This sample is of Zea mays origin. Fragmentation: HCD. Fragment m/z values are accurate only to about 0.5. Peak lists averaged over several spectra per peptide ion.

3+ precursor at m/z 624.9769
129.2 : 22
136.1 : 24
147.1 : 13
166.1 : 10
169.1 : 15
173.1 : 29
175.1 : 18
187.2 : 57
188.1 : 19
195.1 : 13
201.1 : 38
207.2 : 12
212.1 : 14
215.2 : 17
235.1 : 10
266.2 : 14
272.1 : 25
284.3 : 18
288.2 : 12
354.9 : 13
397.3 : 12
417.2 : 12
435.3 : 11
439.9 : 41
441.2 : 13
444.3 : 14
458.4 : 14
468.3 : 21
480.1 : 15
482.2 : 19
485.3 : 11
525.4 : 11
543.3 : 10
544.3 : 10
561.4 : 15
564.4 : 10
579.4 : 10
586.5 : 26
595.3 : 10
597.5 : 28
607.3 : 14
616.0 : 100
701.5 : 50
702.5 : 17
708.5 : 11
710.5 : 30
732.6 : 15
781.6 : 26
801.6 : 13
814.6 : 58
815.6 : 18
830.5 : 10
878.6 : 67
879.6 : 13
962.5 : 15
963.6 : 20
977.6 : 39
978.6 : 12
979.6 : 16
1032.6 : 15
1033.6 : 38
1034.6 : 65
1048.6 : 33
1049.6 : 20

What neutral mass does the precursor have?
Using (m/z − 1.00728) × 3, the mass is 1871.909 Da.

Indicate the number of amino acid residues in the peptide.
A total of 17 residues.

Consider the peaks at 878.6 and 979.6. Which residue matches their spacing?
That is a gap of 101.0, so it matches threonine (T) (residue mass 101.0).

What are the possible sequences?
NPSYVM(ox)ADTPAIEALHK - 0.99

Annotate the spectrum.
{"147.1": "y1+", "284.3": "y2+", "397.3": "y3+", "468.3": "y4+", "597.5": "y5+", "710.5": "y6+", "781.6": "y7+", "878.6": "y8+", "439.9": "y8++", "979.6": "y9+", "212.1": "b2+", "561.4": "b5+", "708.5": "b6+", "579.4": "y5-H2O+", "195.1": "b2-NH3+", "544.3": "b5-NH3+", "136.1": "imm. Y", "879.6": "y8+ M+1"}

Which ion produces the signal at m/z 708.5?
Identity of m/z 708.5: b6+ - the first 6 residues (NPSYVM), charge 1+.

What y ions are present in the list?
y1, y2, y3, y4, y5, y6, y7, y8 and y9.

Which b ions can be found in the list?
b2, b5 and b6.